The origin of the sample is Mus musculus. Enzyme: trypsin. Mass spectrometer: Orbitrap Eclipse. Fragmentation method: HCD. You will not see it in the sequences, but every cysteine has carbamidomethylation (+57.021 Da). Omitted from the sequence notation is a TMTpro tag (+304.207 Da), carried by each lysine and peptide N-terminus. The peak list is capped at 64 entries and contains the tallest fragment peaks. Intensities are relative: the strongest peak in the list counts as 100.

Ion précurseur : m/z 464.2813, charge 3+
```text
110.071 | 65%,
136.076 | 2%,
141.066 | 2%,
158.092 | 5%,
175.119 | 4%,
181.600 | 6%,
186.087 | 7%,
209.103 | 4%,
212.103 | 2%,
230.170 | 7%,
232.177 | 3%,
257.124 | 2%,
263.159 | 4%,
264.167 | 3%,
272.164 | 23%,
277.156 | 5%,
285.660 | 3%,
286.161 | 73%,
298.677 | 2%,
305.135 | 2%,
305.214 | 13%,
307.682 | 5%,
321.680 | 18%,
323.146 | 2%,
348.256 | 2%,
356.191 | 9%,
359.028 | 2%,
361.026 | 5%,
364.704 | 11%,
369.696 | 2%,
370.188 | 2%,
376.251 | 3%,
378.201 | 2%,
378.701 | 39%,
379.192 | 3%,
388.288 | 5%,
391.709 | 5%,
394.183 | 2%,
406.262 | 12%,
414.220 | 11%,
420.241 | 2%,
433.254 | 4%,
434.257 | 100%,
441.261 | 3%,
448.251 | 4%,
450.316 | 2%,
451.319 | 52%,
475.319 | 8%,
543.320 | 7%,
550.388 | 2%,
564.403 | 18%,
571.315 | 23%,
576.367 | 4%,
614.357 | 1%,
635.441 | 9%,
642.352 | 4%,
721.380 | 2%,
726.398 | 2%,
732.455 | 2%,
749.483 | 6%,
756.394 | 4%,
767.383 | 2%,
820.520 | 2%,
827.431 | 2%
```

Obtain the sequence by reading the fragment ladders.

Precursor: m/z 464.2813; charge: 3+; neutral mass: 1389.822 Da.

y-ion ladder, read starting at the C-terminus, from H2O plus a proton (19.018):
y1 451.319: +432.301 = K(+304.21)
y2 564.403: +113.084 = L/I
y3 635.441: +71.038 = A
y4 749.483: +114.042 = N
y5 820.520: +71.037 = A
From the final y ion to the whole peptide (MH+): 570.31 = tentatively E + H, after taking off the terminal +304.21, order unknown

We read the b series from the N-terminus, starting from a proton (1.007):
b1 434.257: +433.250 = E with the terminal +304.21
b2 571.315: +137.058 = H
b3 642.352: +71.037 = A
b4 756.394: +114.042 = N
b5 827.431: +71.037 = A
Subtract the last b ion from the whole peptide (MH+, less water): 545.39 = tentatively K(+304.21) + L/I, order unknown

The matching sequence is EHANALK, which has a calculated mass of 1389.823 Da. These steps cannot tell L from I.

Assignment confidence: 0.99
Ion assignments:
mz,ion
110.071,imm H
158.092,internal AN-CO
186.087,internal AN
209.103,internal HA
257.124,internal ANA
277.156,b2-H2O^2+
286.161,b2^2+
305.214,intact tag
321.680,b3^2+
323.146,internal HAN
369.696,b4-H2O^2+
370.188,b4-NH3^2+
378.701,b4^2+
394.183,internal HANA
406.262,a1
414.220,b5^2+
434.257,b1
451.319,y1
543.320,a2
564.403,y2
571.315,b2
614.357,a3
635.441,y3
642.352,b3
732.455,y4-NH3
749.483,y4
756.394,b4
820.520,y5
827.431,b5